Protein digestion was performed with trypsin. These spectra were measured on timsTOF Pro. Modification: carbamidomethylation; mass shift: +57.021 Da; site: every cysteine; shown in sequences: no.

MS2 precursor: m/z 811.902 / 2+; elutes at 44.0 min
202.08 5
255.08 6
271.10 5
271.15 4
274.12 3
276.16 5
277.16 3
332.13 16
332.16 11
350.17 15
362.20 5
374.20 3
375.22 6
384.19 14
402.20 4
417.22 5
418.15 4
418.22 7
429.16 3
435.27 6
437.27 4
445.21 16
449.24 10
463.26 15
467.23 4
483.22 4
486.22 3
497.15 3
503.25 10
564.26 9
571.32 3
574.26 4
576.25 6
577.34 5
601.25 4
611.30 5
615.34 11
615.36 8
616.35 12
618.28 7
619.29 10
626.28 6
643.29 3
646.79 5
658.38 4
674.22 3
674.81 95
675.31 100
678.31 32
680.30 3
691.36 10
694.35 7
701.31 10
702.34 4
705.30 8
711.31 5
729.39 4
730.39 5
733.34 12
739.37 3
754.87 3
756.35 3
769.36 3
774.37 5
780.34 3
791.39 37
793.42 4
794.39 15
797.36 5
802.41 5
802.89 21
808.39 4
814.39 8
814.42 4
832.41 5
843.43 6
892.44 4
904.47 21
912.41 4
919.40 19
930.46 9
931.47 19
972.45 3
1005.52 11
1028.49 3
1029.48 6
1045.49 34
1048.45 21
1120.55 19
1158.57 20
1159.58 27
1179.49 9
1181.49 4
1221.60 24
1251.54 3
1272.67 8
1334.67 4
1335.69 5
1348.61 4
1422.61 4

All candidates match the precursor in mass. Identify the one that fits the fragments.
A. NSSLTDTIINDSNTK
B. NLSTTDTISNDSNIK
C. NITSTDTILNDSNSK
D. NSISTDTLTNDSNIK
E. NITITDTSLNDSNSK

A, i.e. NSSLTDTIINDSNTK. The number of matched b and y ions is 17 for A, 2 for B, 2 for C, 12 for D and 2 for E.

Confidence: 0.99
Fragment ions:
791.39	y(7)
678.31	y(6)
1221.60	y(11)
802.89	p-18^2+
904.47	y(8)
1120.55	y(10)
384.19	b(4)-18
1005.52	y(9)
701.31	b(7)-18
503.25	b(5)
449.24	y(4)
564.26	y(5)
814.39	b(8)-18
618.28	b(6)
271.10	b(3)-18
774.37	y(7)-17
832.41	b(8)
1335.69	y(12) iso1
611.30	y(11)^2+
202.08	b(2)
362.20	y(3)
702.34	y(13)-18^2+
1334.67	y(12)
402.20	b(4)
601.25	b(6)-17
486.22	b(5)-17
374.20	a(4)
754.87	y(14)^2+